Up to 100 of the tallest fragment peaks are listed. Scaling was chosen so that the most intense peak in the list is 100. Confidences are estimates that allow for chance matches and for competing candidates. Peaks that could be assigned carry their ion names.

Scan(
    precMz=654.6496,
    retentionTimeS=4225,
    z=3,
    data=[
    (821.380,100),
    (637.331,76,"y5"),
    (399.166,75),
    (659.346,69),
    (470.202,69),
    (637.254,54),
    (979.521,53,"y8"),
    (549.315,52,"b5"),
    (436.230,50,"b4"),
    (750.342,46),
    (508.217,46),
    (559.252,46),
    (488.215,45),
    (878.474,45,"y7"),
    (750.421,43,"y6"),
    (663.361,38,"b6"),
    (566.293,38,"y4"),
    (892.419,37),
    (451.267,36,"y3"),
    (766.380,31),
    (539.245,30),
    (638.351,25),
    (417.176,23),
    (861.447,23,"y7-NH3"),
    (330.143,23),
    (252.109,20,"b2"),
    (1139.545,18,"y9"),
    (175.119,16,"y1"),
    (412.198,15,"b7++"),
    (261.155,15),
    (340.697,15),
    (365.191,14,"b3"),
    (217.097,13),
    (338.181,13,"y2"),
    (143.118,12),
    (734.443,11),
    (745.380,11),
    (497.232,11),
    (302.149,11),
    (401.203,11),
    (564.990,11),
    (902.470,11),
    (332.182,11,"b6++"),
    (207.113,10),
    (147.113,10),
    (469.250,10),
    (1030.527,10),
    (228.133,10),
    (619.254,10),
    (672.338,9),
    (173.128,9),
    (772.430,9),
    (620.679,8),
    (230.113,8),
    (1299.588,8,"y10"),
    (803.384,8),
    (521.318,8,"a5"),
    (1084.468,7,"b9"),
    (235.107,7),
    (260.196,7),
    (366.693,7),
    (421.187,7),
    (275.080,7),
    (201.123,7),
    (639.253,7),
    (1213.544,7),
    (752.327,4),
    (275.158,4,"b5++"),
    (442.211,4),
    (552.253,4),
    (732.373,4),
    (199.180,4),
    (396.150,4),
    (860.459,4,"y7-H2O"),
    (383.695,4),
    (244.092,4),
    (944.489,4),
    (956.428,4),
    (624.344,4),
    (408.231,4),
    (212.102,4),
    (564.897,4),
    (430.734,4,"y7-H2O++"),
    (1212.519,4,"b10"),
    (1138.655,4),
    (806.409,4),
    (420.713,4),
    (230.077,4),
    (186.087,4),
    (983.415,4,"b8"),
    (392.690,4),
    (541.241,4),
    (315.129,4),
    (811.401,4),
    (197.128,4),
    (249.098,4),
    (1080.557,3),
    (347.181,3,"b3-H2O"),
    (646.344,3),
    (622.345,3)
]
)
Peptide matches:
1. HNLALNC[Carbamidomethyl]C[Carbamidomethyl]TQLADLYR - secure
Modifications: carbamidomethylation on C7 and carbamidomethylation on C8
Theoretical neutral mass: 1960.9248 Da
Backbone bonds with an ion: 14 of 15
Source protein: Protein transport protein Sec24C (SEC24C, P53992)
Protein positions: 825-840
Protein's organism: Homo sapiens
Neutral mass: 1960.927 Da
Stretches of unproven order: H1-N2

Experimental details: The sample was sourced from Homo sapiens. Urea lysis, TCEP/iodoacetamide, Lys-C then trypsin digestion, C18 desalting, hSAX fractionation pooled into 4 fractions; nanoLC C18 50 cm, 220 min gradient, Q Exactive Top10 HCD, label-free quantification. Sample conditions: strain: NB4; material: cells; medium: RPMI-1640; method: label-free nanoLC-MS/MS, Q Exactive, Top10 HCD. Method used for fragmentation: HCD.